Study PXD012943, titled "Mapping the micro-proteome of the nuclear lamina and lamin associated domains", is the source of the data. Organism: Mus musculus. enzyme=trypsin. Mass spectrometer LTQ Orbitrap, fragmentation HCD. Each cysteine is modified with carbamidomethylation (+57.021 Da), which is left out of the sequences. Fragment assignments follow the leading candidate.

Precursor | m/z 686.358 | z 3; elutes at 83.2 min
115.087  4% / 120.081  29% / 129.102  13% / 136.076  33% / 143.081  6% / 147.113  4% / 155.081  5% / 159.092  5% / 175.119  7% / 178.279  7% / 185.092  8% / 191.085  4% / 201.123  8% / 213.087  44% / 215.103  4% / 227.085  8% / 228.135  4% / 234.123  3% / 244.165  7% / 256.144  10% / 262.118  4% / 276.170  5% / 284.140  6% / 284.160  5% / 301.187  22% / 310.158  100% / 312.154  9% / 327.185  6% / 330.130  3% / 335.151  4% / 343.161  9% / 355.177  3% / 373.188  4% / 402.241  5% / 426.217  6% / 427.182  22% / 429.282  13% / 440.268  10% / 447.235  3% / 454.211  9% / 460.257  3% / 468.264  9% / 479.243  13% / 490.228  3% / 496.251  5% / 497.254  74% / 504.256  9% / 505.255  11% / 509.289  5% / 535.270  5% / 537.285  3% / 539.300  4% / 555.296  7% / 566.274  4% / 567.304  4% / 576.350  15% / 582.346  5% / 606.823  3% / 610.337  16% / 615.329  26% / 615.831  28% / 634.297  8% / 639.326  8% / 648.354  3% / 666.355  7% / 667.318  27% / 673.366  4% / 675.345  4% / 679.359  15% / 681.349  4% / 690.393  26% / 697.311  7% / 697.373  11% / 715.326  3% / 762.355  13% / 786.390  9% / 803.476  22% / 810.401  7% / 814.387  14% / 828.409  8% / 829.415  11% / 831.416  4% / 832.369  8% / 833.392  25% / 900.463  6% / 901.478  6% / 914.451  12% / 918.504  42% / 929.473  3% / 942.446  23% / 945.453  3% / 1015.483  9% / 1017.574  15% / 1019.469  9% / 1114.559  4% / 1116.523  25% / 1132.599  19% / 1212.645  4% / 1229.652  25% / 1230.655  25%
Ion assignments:
* 147.113 = y1
* 244.165 = y2
* 301.187 = y3
* 429.282 = y4
* 576.350 = y5
* 690.393 = y6
* 803.476 = y7
* 402.241 = y7++
* 918.504 = y8
* 1017.574 = y9
* 509.289 = y9++
* 1132.599 = y10
* 1229.652 = y11
* 615.329 = y11++
* 143.081 = b2
* 497.254 = b3
* 610.337 = b4
* 697.373 = b5
* 828.409 = b6
* 129.102 = y1-H2O
* 284.160 = y3-NH3
* 673.366 = y6-NH3
* 901.478 = y8-NH3
* 479.243 = b3-H2O
* 679.359 = b5-H2O
* 810.401 = b6-H2O
* 115.087 = a2
* 582.346 = a4
* 312.154 = internal PDV
* 330.130 = internal DVD
* 343.161 = internal DLN
* 427.182 = internal PDVD
* 447.235 = internal NFKG
* 490.228 = internal DLNF
* 537.285 = internal K[Biotin]IS-H2O
* 539.300 = internal AK[Biotin]I
* 555.296 = internal K[Biotin]IS
* 120.081 = Imm-F
* 615.831 = y11++ iso1
* 1230.655 = y11 iso1
Putative IDs:
- AAK[Biotin]ISMPDVDLNFKGPK | strong
Theoretical neutral mass: 2056.0486 Da | Cleavages seen: 15 of 16 | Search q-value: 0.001 | Taxon: Mus musculus | Observed mass: 2056.052 Da | Residues the ladder does not order: none